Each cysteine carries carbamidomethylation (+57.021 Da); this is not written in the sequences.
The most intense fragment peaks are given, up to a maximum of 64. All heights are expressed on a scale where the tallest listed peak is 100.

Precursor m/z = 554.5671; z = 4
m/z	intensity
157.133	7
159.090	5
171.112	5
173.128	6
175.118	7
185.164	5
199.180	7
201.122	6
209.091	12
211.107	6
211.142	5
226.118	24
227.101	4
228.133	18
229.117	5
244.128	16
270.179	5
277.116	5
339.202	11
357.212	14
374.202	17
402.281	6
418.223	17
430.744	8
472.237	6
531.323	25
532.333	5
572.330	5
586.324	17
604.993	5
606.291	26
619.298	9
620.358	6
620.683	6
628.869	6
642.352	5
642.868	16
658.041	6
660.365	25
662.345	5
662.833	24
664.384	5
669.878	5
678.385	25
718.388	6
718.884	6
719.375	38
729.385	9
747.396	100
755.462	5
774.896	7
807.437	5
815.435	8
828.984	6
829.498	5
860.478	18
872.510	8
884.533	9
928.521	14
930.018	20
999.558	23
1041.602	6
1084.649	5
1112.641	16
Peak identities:
* 402.281 = y3 +RVK
* 531.323 = y4 +E
* 660.365 = y5 +E
* 747.396 = y6 +S
* 374.202 = y6 2+
* 860.478 = y7 +I
* 430.744 = y7 2+
* 755.462 = y13 2+
* 828.984 = y14 2+ +F
* 872.510 = y15 2+ +S
* 930.018 = y16 2+ +D
* 658.041 = y17 3+ +L
* 244.128 = b2 +DK
* 357.212 = b3 +L
* 472.237 = b4 +D
* 586.324 = b10 2+
* 642.868 = b11 2+ +L
* 678.385 = b12 2+ +A
* 642.352 = y5-H2O
* 729.385 = y6-H2O
* 1041.602 = y18-H2O 2+
* 226.118 = b2-H2O
* 227.101 = b2-NH3
* 339.202 = b3-H2O
* 669.878 = b12-NH3 2+
* 173.128 = internal IS-CO
* 201.122 = internal IS
* 211.142 = internal PL
* 229.117 = internal LD
ID: DKLDSFVRPLLAISEERVK
Probability correct: 0.99
Mods: none; Precursor mass error: +0.9 ppm; Order not shown by the fragments: D1-K2, V7-L10, R17-K19

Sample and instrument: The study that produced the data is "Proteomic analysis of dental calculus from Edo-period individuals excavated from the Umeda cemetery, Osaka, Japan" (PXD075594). Conditions of this sample: organism: Homo sapiens; material: dental calculus (archaeological). The protein sample was treated with trypsin for digestion. Recorded with HCD fragmentation (instrument: Q Exactive Plus).